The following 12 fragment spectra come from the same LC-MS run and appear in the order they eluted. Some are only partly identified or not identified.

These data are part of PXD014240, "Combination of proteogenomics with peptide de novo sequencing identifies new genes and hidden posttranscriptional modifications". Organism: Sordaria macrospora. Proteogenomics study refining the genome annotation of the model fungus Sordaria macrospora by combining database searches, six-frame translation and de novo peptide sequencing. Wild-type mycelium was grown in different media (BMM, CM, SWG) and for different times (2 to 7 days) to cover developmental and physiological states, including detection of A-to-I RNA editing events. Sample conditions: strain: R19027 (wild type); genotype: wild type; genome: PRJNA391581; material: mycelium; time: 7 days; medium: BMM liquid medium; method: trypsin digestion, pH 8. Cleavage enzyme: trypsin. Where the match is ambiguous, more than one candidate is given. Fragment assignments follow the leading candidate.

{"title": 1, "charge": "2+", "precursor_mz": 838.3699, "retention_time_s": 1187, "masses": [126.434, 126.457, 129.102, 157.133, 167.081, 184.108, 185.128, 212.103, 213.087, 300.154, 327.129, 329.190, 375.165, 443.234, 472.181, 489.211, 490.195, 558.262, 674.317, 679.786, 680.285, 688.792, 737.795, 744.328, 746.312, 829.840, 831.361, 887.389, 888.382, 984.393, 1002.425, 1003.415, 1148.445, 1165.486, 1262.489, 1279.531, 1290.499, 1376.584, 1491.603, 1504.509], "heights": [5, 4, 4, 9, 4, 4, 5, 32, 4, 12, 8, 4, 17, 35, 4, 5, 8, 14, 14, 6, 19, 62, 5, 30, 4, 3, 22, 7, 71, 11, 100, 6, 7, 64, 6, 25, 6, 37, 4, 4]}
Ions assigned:
* 329.190 = y3
* 443.234 = y5
* 558.262 = y6
* 744.328 = y8
* 831.361 = y9
* 888.382 = y10
* 1002.425 = y11
* 1165.486 = y12
* 1279.531 = y13
* 1376.584 = y14
* 688.792 = y14^2
* 1491.603 = y15
* 746.312 = y15^2
* 185.128 = b2
* 300.154 = b3
* 674.317 = b6
* 1148.445 = y12-NH3
* 1262.489 = y13-NH3
* 679.786 = y14-H2O^2
* 680.285 = y14-NH3^2
* 737.795 = y15-NH3^2
* 157.133 = a2
* 829.840 = precursor-NH3^2
* 184.108 = int(PN-CO)
* 212.103 = int(PN)
* 213.087 = int(DP)
* 327.129 = int(DPN)
* 375.165 = int(PNY)
* 489.211 = int(PNYN)
* 490.195 = int(DPNY)
Proposed peptides:
* LADPNYNGSGEN[Deamidated]GGGPR (0.99)

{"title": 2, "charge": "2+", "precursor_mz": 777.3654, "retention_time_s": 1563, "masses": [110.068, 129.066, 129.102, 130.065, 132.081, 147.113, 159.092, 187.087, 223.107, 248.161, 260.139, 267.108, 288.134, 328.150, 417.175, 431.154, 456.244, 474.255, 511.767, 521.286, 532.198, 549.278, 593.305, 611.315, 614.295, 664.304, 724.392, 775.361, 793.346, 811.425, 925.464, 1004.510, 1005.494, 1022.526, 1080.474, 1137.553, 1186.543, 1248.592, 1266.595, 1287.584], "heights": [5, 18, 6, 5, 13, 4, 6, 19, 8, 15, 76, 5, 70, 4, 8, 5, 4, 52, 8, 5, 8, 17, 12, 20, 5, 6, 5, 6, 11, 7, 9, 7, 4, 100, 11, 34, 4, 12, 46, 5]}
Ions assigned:
* 147.113 = y1
* 248.161 = y2
* 474.255 = y4
* 611.315 = y5
* 724.392 = y6
* 811.425 = y7
* 1022.526 = y9
* 511.767 = y9^2
* 1137.553 = y10
* 1266.595 = y11
* 288.134 = b2
* 417.175 = b3
* 532.198 = b4
* 1080.474 = b9
* 129.102 = y1-H2O
* 456.244 = y4-H2O
* 593.305 = y5-H2O
* 1004.510 = y9-H2O
* 1005.494 = y9-NH3
* 1248.592 = y11-H2O
* 260.139 = a2
* 328.150 = int(PET)
* 431.154 = int(WED)
* 549.278 = int(PNSIH)
* 159.092 = W immonium
Proposed peptides:
* TWEDPNSIHPETK (0.99)

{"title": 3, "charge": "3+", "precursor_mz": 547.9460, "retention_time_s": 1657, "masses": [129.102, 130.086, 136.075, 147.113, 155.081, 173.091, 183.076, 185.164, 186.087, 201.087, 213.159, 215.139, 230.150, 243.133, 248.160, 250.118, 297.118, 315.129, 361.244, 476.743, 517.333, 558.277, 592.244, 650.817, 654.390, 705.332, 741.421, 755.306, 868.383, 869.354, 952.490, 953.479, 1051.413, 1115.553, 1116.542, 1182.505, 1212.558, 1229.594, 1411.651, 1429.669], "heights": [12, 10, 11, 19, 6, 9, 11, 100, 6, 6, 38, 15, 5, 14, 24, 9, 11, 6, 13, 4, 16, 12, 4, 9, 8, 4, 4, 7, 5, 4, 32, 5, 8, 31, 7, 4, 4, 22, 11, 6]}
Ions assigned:
* 147.113 = y1
* 248.160 = y2
* 361.244 = y3
* 517.333 = y5
* 654.390 = y6
* 741.421 = y7
* 952.490 = y10
* 476.743 = y10^2
* 1115.553 = y11
* 558.277 = y11^2
* 1229.594 = y12
* 650.817 = y13^2
* 1429.669 = y14
* 213.159 = b2
* 1182.505 = b12
* 129.102 = y1-H2O
* 130.086 = y1-NH3
* 230.150 = y2-H2O
* 1212.558 = y12-NH3
* 1411.651 = y14-H2O
* 185.164 = a2
* 173.091 = int(EA-CO)
* 183.076 = int(EA-H2O)
* 186.087 = int(AN)
* 201.087 = int(EA)
* 215.139 = int(LT)
* 243.133 = int(LE)
* 297.118 = int(EAN-H2O)
* 315.129 = int(EAN)
* 136.075 = Y immonium
Proposed peptides:
* VLEANYD[Dehydrated]GGSHGVLTK (0.85)

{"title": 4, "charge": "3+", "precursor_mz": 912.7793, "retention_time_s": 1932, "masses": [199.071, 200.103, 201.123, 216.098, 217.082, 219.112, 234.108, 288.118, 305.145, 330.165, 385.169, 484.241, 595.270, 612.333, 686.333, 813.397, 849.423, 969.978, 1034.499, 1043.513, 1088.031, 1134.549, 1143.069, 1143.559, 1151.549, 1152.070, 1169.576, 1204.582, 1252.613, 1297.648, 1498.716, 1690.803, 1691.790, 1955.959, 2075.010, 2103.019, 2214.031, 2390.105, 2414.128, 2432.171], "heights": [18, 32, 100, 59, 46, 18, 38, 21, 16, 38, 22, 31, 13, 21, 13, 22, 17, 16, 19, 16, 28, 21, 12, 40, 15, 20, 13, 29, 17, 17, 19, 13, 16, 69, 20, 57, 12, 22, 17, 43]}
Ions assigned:
* 234.108 = y2
* 305.145 = y3
* 201.123 = b2
* 330.165 = b3
* 813.397 = b8
* 1498.716 = b14
* 1143.069 = b22^2
* 2432.171 = b23
* 216.098 = y2-H2O
* 217.082 = y2-NH3
* 288.118 = y3-NH3
* 1134.549 = b22-NH3^2
* 200.103 = int(AQ)
* 219.112 = int(AF)
* 385.169 = int(EPAS)
* 484.241 = int(EEKP)
* 612.333 = int(PASEVK)
* 686.333 = int(PTTEEK)
Proposed peptides:
* TVEPASEVKPTTEEKPQTSSSAFAQS (0.90)

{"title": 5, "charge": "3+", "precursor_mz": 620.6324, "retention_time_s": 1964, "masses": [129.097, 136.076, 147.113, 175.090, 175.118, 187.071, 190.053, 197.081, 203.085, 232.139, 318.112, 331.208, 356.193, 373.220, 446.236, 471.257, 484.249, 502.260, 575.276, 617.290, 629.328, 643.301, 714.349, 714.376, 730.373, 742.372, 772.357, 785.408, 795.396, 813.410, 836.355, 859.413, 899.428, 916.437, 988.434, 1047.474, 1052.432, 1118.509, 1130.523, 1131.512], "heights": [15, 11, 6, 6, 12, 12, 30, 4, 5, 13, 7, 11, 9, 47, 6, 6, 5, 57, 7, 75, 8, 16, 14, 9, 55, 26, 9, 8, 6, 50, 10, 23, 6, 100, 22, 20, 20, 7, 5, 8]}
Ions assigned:
* 175.118 = y1
* 373.220 = y3
* 502.260 = y4
* 617.290 = y5
* 730.373 = y6
* 859.413 = y7
* 916.437 = y8
* 1047.474 = y9
* 1118.509 = y10
* 471.257 = b5
* 643.301 = b7
* 742.372 = b8
* 813.410 = b9
* 1130.523 = b12
* 356.193 = y3-NH3
* 484.249 = y4-H2O
* 795.396 = b9-H2O
* 714.376 = a8
* 175.090 = int(AM-CO)
* 187.071 = int(GE)
* 203.085 = int(AM)
* 318.112 = int(MGE)
Proposed peptides:
* VGGKEN[Deamidated]GVAMGELDEPTR (0.95)

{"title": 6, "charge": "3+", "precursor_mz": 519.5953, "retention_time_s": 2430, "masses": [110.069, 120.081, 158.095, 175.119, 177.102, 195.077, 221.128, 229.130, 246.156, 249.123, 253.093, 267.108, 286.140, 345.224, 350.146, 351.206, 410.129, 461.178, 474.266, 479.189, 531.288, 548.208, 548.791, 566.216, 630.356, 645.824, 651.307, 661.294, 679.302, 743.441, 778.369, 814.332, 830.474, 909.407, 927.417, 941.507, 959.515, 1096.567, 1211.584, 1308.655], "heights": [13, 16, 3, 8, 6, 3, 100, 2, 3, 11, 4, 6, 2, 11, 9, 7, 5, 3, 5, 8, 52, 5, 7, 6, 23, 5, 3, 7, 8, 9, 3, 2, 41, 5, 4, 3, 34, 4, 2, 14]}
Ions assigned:
* 175.119 = y1
* 246.156 = y2
* 345.224 = y3
* 474.266 = y4
* 531.288 = y5
* 630.356 = y6
* 743.441 = y7
* 830.474 = y8
* 959.515 = y9
* 1096.567 = y10
* 548.791 = y10^2
* 1308.655 = y12
* 249.123 = b2
* 814.332 = b7
* 927.417 = b8
* 229.130 = y2-NH3
* 941.507 = y9-H2O
* 645.824 = y12-H2O^2
* 909.407 = b8-H2O
* 221.128 = a2
* 253.093 = int(DH)
* 267.108 = int(HE)
* 286.140 = int(VGE)
* 350.146 = int(PDH)
* 479.189 = int(PDHE)
* 566.216 = int(PDHES)
* 679.302 = int(PDHESL)
* 110.069 = H immonium
* 120.081 = F immonium
Proposed peptides:
* TFPDHESLVGEVAR (0.99)

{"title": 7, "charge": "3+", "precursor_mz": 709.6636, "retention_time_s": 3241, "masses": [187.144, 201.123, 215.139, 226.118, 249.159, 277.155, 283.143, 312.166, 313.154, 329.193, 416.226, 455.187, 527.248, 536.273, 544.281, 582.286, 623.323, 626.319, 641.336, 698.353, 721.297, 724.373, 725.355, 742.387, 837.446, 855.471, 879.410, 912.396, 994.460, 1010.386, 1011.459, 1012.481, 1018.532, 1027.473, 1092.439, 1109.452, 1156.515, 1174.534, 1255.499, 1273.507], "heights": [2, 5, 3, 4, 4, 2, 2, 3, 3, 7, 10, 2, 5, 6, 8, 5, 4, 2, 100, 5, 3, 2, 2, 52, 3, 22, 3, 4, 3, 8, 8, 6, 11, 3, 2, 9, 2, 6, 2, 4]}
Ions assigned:
* 329.193 = y3
* 416.226 = y4
* 544.281 = y5
* 641.336 = y6
* 742.387 = y7
* 855.471 = y8
* 1018.532 = y9
* 1010.386 = b10
* 1109.452 = b11
* 312.166 = y3-NH3
* 623.323 = y6-H2O
* 725.355 = y7-NH3
* 582.286 = b7-H3PO4
* 1174.534 = b12-H3PO4
* 1255.499 = b12-NH3
* 187.144 = int(IT-CO)
* 215.139 = int(IT)
* 226.118 = int(PQ)
* 249.159 = int(YI-CO)
* 277.155 = int(YI)
* 313.154 = int(PQS)
* 527.248 = int(PVQSD)
* 626.319 = int(PVQSDV)
Proposed peptides:
* STGAS[Phospho]PVQSDVYITPQSPGR (0.50)
* STGASPVQS[Phospho]DVYITPQSPGR (0.15)
* S[Phospho]TGASPVQSDVYITPQSPGR (0.15)

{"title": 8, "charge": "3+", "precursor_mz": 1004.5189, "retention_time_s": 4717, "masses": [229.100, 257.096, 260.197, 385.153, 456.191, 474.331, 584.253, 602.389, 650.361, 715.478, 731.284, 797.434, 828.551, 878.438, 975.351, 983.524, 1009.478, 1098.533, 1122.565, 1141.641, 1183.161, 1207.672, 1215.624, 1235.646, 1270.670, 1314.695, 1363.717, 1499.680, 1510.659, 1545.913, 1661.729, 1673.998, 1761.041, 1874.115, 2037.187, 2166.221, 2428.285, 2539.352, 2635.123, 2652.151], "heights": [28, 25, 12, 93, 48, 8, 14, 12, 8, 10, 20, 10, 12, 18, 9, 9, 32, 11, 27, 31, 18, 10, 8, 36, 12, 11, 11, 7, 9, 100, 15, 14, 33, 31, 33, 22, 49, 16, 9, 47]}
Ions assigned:
* 260.197 = y2
* 474.331 = y4
* 602.389 = y5
* 715.478 = y6
* 828.551 = y7
* 1545.913 = y13
* 1673.998 = y14
* 1761.041 = y15
* 1874.115 = y16
* 2037.187 = y17
* 2166.221 = y18
* 2428.285 = y20
* 257.096 = b2
* 385.153 = b3
* 456.191 = b4
* 584.253 = b5
* 731.284 = b6
* 975.351 = b8
* 2539.352 = y21-NH3
* 1499.680 = b13-CH4SO
* 229.100 = a2
Proposed peptides:
* C[Pyro-carbamidomethyl]IQAQM[Oxidation]DEYLSKPLQQNHLIQTILK (0.75)

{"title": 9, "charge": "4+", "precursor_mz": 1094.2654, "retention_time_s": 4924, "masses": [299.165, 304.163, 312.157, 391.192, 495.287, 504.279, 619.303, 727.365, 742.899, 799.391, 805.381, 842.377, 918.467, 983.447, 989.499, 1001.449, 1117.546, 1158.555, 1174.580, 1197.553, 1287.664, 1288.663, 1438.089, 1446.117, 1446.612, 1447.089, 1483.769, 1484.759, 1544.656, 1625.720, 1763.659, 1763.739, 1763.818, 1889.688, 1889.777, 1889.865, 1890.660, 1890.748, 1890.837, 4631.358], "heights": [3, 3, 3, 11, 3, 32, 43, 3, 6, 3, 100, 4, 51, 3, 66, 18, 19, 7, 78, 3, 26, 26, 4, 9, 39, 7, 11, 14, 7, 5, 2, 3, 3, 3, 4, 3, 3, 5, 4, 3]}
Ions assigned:
* 304.163 = y2
* 391.192 = y3
* 504.279 = y4
* 619.303 = y5
* 805.381 = y6
* 918.467 = y7
* 989.499 = y8
* 1117.546 = y9
* 1174.580 = y10
* 1287.664 = y11
* 1483.769 = y13
* 727.365 = b6
* 842.377 = b7
* 1890.837 = b16
* 1446.117 = b26^2
* 495.287 = int(PVLGQ)
* 1288.663 = y11 isotope
Proposed peptides:
* IEEQNLN[Deamidated]GHYFSDVDQPGKETSQASDPVLGQALWDLSER (0.80)

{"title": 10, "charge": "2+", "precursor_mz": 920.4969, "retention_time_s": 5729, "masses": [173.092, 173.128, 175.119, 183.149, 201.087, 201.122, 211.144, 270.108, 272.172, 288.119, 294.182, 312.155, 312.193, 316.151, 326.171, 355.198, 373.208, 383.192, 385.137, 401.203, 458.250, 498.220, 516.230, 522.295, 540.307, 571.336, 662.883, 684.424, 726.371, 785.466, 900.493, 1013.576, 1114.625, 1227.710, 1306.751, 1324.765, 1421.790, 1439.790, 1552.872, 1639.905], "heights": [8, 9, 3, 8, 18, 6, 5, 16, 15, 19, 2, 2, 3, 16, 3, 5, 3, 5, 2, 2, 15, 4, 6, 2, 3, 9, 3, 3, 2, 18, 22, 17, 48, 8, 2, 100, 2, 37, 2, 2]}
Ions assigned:
* 175.119 = y1
* 272.172 = y2
* 458.250 = y3
* 571.336 = y4
* 684.424 = y5
* 785.466 = y6
* 900.493 = y7
* 1013.576 = y8
* 1114.625 = y9
* 1227.710 = y10
* 1324.765 = y11
* 662.883 = y11^2
* 1439.790 = y12
* 1552.872 = y13
* 1639.905 = y14
* 201.087 = b2
* 288.119 = b3
* 401.203 = b4
* 516.230 = b5
* 726.371 = b7
* 1306.751 = y11-H2O
* 1421.790 = y12-H2O
* 270.108 = b3-H2O
* 383.192 = b4-H2O
* 498.220 = b5-H2O
* 173.092 = a2
* 373.208 = a4
* 173.128 = int(SI-CO)
* 183.149 = int(PI-CO)
* 201.122 = int(SI)
* 211.144 = int(PI)
* 294.182 = int(PIT-H2O)
* 312.193 = int(PIT)
* 316.151 = int(SID)
* 326.171 = int(IDP)
Proposed peptides:
* AESIDPITLDTIIWPR (0.99)

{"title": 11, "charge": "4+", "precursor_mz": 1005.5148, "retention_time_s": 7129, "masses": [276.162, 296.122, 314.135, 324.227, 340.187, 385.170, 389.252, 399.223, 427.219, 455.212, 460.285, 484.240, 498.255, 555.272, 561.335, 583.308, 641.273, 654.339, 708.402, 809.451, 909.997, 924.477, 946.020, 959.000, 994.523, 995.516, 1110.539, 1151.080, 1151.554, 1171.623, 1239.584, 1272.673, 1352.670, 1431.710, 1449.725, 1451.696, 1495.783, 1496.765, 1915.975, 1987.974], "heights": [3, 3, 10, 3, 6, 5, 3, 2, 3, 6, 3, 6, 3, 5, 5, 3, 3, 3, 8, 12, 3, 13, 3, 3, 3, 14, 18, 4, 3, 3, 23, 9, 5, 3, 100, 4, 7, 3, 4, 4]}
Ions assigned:
* 276.162 = y2
* 389.252 = y3
* 460.285 = y4
* 561.335 = y5
* 708.402 = y6
* 809.451 = y7
* 924.477 = y8
* 995.516 = y9
* 498.255 = y9^2
* 1110.539 = y10
* 1239.584 = y11
* 1352.670 = y12
* 1449.725 = y13
* 324.227 = b3
* 1171.623 = b10
* 1272.673 = b11
* 959.000 = b17^2
* 994.523 = b18^2
* 1151.080 = b21^2
* 1431.710 = y13-H2O
* 1495.783 = b14-H3PO4
* 909.997 = b17-H3PO4^2
* 296.122 = int(PTD-H2O)
* 314.135 = int(PTD)
* 340.187 = int(PIE)
* 385.170 = int(APTD)
* 427.219 = int(PTDI)
* 455.212 = int(PLED)
* 484.240 = int(PTDIG)
* 583.308 = int(PTDIGV)
* 641.273 = int(PLEDAD)
Proposed peptides:
* LPLPIEEELHTPGS[Phospho]PIIAPTDIGVPLEDADTFTALTR (0.90)

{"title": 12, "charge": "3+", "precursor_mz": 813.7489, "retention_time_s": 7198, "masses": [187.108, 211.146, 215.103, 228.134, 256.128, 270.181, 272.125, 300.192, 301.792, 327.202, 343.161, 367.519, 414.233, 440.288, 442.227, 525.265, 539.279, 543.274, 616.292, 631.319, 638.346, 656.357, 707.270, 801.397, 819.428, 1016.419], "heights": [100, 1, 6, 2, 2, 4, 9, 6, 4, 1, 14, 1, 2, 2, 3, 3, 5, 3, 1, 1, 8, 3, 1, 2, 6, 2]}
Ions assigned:
* 187.108 = y2
* 300.192 = y3
* 215.103 = b2
* 272.125 = b3
* 343.161 = b4
* 442.227 = b5
* 543.274 = b6
* 656.357 = b7
* 819.428 = b8
* 525.265 = b6-H2O
* 638.346 = b7-H2O
* 414.233 = a5
* 211.146 = int(LP)
* 228.134 = int(VGA)
* 270.181 = int(GLV)
* 327.202 = int(VGAV)
Proposed peptides:
* DVGAVTLYSTTGEDQYGLVGILPA (0.90)